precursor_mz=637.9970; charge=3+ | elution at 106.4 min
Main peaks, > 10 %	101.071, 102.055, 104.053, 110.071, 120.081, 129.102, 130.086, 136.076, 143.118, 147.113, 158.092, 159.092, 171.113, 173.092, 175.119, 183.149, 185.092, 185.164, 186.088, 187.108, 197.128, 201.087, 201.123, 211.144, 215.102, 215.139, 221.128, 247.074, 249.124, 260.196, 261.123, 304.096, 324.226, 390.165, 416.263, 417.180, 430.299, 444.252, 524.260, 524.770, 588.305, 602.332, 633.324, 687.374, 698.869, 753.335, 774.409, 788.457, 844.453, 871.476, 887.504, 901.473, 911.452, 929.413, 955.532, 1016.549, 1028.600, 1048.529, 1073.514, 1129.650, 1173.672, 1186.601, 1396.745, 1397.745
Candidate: LGMDVPLIGDFHYIGHK
Posterior probability: 0.90
Mods: none
Mass error: -1.1 ppm
Backbone bonds with an ion: 7 of 16
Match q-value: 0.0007
Precursor neutral mass: 1910.969 Da
Marked peaks:
y1 147.113
y7 901.473
y9 1073.514
y10 1186.601
y12 1396.745
y12^2+ 698.869
b2 171.113
b4 417.180
y1-H2O 129.102
y1-NH3 130.086
a2 143.118
int GMD 304.096
int PLI 324.226
immonium M 104.053
immonium H 110.071
immonium F 120.081
immonium Y 136.076
y12 isotope 1397.745

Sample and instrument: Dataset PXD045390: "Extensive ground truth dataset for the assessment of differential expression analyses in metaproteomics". Digestion: trypsin. For these measurements the instrument was Orbitrap Exploris 480 and fragmentation was done by HCD.